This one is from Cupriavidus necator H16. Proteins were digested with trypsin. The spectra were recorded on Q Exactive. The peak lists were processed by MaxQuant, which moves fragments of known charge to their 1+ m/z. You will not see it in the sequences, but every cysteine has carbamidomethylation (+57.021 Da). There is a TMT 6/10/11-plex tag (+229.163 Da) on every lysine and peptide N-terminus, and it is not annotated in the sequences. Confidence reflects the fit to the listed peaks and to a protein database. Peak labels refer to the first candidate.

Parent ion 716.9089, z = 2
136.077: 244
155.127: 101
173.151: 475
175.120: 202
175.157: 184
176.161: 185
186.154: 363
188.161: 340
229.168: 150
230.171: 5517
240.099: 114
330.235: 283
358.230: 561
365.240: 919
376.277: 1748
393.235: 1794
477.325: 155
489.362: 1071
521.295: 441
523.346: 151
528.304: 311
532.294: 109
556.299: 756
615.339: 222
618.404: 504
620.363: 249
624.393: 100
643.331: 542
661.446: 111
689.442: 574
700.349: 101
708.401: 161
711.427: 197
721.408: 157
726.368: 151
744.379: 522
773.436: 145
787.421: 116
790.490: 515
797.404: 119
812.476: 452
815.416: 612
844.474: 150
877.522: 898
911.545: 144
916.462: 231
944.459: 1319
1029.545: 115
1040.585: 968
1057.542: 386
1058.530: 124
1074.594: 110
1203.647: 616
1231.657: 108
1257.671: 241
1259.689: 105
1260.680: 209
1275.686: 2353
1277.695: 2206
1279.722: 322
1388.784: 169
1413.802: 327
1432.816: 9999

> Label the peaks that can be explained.
y1 376.277
y2 489.362
y3 618.404
y4 689.442
y5 790.490
y6 877.522
y7 1040.585
b1 393.235
b2 556.299
b3 643.331
b4 744.379
b5 815.416
b6 944.459
b7 1057.542
b4-18 726.368
b5-18 797.404
a1 365.240
a2 528.304
a3 615.339
a5 787.421
a6 916.462
a7 1029.545
precursor-17(2+) 708.401
precursor 1432.816
immonium Y 136.077
whole tag 230.171

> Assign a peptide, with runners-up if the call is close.
#1 YYSTAELK	99%

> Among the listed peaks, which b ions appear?
b1, b2, b3, b4, b5, b6 and b7.

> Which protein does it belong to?
DUF2059 domain-containing protein (H16_A0790, Q0KDI4), residues 126 to 133.

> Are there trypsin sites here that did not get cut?
Missed sites: 0.

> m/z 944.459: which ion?
m/z 944.459 is labelled b6, which refers to the first 6 residues (YYSTAE), charge 1+.